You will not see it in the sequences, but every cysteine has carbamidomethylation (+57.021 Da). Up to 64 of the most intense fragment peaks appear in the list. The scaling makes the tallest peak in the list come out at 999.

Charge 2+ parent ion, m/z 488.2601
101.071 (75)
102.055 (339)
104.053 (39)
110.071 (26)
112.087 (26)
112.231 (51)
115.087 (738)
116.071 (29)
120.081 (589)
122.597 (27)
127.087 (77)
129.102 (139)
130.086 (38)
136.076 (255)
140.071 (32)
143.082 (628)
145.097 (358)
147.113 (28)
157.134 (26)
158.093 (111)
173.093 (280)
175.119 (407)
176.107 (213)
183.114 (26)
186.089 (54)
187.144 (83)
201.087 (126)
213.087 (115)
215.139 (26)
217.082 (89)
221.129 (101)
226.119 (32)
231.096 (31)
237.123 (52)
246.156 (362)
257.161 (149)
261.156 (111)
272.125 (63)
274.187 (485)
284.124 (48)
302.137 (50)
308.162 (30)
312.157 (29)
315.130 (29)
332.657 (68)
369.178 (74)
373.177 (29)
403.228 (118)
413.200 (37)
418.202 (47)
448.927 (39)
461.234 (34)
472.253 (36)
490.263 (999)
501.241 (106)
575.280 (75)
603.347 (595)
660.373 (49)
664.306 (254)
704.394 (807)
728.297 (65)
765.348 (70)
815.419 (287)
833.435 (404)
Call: AAETLSEVR
Assignment confidence: secure, 99%
Modified residues: none
Formula: C40H70N12O16
Error: +2.4 ppm
Cleavages seen: 7 of 8
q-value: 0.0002
From protein: Tryptophan--tRNA ligase (TPE_2235, S6A8Z9)
Observed mass: 974.506 Da
Order taken from the database: none
Interpreted peaks: 102.055: immonium E, 112.087: immonium R-NH3, 115.087: a2+, 143.082: b2+, 158.093: y1-NH3+, 173.093: int. AE-CO, 175.119: y1+, 187.144: int. TL-CO, 201.087: int. AE, 213.087: int. ET-H2O, 215.139: int. TL, 217.082: int. SE, 231.096: int. ET, 237.123: y4-NH3++, 257.161: y2-NH3+, 272.125: b3+, 274.187: y2+, 284.124: int. AET-H2O, 302.137: int. AET, 373.177: b4+, 403.228: y3+, 472.253: y4-H2O+, 490.263: y4+, 603.347: y5+, 704.394: y6+, 833.435: y7+

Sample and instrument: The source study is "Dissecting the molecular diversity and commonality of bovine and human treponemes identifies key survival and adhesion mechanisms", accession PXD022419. Conditions of this sample: organism: Treponema pedis; material: cell pellet. The digest was prepared with trypsin. The experiment used Q Exactive as its mass spectrometer.